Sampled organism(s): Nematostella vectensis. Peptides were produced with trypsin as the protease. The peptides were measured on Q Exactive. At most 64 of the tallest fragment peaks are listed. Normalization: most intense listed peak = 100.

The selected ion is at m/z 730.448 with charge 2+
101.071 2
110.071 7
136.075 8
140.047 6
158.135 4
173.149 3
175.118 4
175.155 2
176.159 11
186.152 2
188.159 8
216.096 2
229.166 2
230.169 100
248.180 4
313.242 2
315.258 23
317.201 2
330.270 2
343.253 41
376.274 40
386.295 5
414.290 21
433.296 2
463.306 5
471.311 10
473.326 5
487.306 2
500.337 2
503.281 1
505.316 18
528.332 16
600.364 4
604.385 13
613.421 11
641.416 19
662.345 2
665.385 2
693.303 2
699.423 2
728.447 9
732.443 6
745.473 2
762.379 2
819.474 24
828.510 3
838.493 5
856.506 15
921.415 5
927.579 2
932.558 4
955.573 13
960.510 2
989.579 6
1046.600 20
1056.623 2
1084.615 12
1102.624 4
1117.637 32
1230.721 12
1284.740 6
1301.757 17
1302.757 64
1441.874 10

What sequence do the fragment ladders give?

Precursor: m/z 730.448; charge: 2+; neutral mass: 1458.881 Da.

y series from the C-terminal end, starting value H2O + H+ (19.018):
y1 376.274: +357.256 = K(+229.16)
y2 505.316: +129.042 = E
y3 604.385: +99.069 = V
y4 732.443: +128.058 = Q
y5 819.474: +87.031 = S
y6 932.558: +113.084 = L/I
y7 989.579: +57.021 = G
y8 1046.600: +57.021 = G
y9 1117.637: +71.037 = A
The whole peptide (MH+) lies 342.25 above the last y ion, matching L/I with the terminal +229.16

b series, read from the N-terminus, starting from a proton (1.007):
b1 343.253: +342.246 = L/I with the terminal +229.16
b2 414.290: +71.037 = A
b3 471.311: +57.021 = G
b4 528.332: +57.021 = G
b5 641.416: +113.084 = L/I
b6 728.447: +87.031 = S
b7 856.506: +128.059 = Q
b8 955.573: +99.067 = V
b9 1084.615: +129.042 = E
The last b ion falls 357.26 short of MH+ minus water, which corresponds to K(+229.16)

The peptide assignment is [TMT6plex]-LAGGISQVEK[TMT6plex], for which the calculated mass is 1458.881 Da. The ladders do not distinguish L from I.

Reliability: 99%
Annotation: 101.07 (Q immonium), 216.10 (int SQ), 230.17 (whole tag), 315.26 (a1+), 343.25 (b1+), 376.27 (y1+), 386.30 (a2+), 414.29 (b2+), 471.31 (b3+), 487.31 (y2-H2O+), 500.34 (a4+), 505.32 (y2+), 528.33 (b4+), 604.39 (y3+), 613.42 (a5+), 641.42 (b5+), 728.45 (b6+), 732.44 (y4+), 819.47 (y5+), 828.51 (a7+), 838.49 (b7-H2O+), 856.51 (b7+), 927.58 (a8+), 932.56 (y6+), 955.57 (b8+), 989.58 (y7+), 1046.60 (y8+), 1056.62 (a9+), 1084.62 (b9+), 1117.64 (y9+)